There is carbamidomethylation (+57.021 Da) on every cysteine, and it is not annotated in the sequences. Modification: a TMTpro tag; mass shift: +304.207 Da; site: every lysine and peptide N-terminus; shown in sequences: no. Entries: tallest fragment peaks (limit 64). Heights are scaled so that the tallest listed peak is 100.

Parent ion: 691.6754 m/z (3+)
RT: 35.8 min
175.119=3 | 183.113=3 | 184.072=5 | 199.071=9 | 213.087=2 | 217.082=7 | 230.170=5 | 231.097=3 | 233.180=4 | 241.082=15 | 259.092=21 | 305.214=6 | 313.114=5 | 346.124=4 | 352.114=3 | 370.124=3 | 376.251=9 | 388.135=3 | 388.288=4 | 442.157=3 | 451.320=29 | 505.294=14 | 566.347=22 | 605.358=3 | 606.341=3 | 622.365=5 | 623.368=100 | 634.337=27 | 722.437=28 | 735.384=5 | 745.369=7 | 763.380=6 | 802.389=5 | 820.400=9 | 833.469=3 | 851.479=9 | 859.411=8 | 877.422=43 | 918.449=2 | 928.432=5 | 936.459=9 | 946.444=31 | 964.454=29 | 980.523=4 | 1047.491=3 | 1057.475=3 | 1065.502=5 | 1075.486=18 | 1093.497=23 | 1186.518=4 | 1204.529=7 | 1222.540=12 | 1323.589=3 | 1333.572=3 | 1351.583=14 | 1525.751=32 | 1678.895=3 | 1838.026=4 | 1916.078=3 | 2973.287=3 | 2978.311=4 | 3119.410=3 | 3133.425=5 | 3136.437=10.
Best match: AEEEGGSEEEVGDK (secure)
Modifications: only the fixed ones
Chemical formula: C73[13C]14H139N17[15N]4O36
Monoisotopic mass: 2072.0043 Da
Cleavages seen: 13 of 13
Protein: Neurofilament medium polypeptide (Nefm, P12839)
Neutral mass: 2072.004 Da
Matched peaks: y3 (623.368), b6 (877.422), b7-H2O (946.444), y1 (451.320), b7 (964.454), y4 (722.437), b3 (634.337), b8 (1093.497), y2 (566.347), int EE (259.092), b8-H2O (1075.486), int EE-H2O (241.082), b2 (505.294), b10 (1351.583), b9 (1222.540), a7 (936.459), int SE-H2O (199.071), b5 (820.400), b1 (376.251), y5 (851.479), b6-H2O (859.411), int SE (217.082), b9-H2O (1204.529), b4-H2O (745.369), b4 (763.380), intact tag (305.214), a8 (1065.502), b5-H2O (802.389), a4 (735.384), int SEE (346.124), y6 (980.523), int EEE-H2O (370.124), int EE-CO (231.097), b10-H2O (1333.572), y5-H2O (833.469), a10 (1323.589), y3-H2O (605.358), int EEE (388.135), a3 (606.341)

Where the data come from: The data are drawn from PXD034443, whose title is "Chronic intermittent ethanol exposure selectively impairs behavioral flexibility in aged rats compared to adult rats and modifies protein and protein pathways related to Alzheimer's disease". Sampled organism(s): Rattus norvegicus. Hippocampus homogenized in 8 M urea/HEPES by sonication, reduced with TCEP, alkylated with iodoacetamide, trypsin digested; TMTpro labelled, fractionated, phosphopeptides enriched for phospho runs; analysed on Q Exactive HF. The proteins had been digested by trypsin. The data come from Q Exactive HF.